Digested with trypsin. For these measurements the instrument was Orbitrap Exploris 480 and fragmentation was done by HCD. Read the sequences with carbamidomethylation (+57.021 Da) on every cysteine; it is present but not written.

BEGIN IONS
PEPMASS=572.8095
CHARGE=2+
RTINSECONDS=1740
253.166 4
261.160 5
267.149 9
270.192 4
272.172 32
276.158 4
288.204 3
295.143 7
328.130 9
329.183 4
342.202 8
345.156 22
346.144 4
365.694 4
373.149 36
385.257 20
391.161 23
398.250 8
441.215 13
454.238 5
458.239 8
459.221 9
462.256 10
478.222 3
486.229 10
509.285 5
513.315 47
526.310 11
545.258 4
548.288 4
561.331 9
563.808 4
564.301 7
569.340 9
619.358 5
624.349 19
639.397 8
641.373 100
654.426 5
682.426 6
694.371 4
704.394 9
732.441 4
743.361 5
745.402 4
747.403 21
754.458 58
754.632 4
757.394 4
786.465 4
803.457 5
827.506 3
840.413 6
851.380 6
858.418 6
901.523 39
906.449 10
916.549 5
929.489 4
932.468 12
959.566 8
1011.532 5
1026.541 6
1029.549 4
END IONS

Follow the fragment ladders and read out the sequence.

From precursor m/z 572.8095 and charge 2+, the neutral mass comes to 1143.604 Da.

y series from the C-terminal end, starting value H2O + H+ (19.018):
y2 272.172: +253.154 = possibly P + R
y3 385.257: +113.085 = L/I
y4 513.315: +128.058 = Q
y5 641.373: +128.058 = Q
y6 754.458: +113.085 = L/I
y7 901.523: +147.065 = F
Going from the last y ion to the whole peptide (MH+): 243.09 = possibly D + Q, or E + N, or G + W

b ions in order from the N-terminus, measured from a proton (1.007):
b? 391.161: +390.154 = a stretch that the mass alone does not identify
b? 1029.549: +638.388 = a stretch that the mass alone does not identify
The last b ion falls 97.05 short of MH+ minus water, which corresponds to P

Across the two ladders, b 1029.549 to the complement of y 272.172: 156.10 = R

These steps get as far as [243.09]FLQQLRP, leaving the gaps open. L = Leu or Ile.

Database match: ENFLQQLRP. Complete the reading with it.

Gap 243.09 -> EN (243.086)
Its calculated mass is 1143.604 Da, and the precursor gives 1143.604.

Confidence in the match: 99%
Annotated peaks:
y2 272.172
y3 385.257
y4 513.315
y5 641.373
y6 754.458
y7 901.523
b3 391.161
b8 1029.549
y5-NH3 624.349
b3-H2O 373.149
b8-H2O 1011.532
prec-H2O++ 563.808
prec-NH3++ 564.301
internal-FL 261.160
internal-LR 270.192
internal-QLR 398.250
internal-QQLR 526.310